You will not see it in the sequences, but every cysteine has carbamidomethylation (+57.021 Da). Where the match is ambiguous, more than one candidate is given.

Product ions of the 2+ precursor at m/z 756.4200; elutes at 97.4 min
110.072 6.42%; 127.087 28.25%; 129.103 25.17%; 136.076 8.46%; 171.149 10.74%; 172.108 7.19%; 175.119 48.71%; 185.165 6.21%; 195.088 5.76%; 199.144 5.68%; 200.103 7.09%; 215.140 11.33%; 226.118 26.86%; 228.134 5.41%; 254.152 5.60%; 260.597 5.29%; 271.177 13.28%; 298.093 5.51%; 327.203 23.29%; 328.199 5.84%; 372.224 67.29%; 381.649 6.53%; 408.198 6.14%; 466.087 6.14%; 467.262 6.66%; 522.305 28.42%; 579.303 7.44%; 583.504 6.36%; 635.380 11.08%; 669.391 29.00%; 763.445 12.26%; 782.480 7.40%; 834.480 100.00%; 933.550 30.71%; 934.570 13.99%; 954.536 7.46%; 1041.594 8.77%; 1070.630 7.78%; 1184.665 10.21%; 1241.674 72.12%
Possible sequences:
1) (carb)-VKGGGHVAQIYAIR - 90%
Formula: C67H110N22O18 | Precursor error: -7.5 ppm | Share of listed intensity explained: 55% | Bonds covered: 9 of 13 | From protein: Small ribosomal subunit protein uS9 (RPS16, P62249) | Residues: 72-85 | Protein's organism: Homo sapiens | Precursor neutral mass: 1510.825 Da
Annotated peaks:
110.072: imm H
136.076: imm Y
172.108: int. AQ-CO
175.119: y1
195.088: int. GH
200.103: int. AQ
254.152: b2-NH3
271.177: b2
328.199: b3
522.305: y4
579.303: b6
635.380: y5
763.445: y6
834.480: y7
933.550: y8
1070.630: y9
1184.665: y11
1241.674: y12

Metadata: Sample species: Homo sapiens. Sample details: strain: HEK293T; material: cells; method: Q Exactive, data-dependent MS/MS. Protease for the digest: trypsin. For these spectra the fragmentation method was HCD.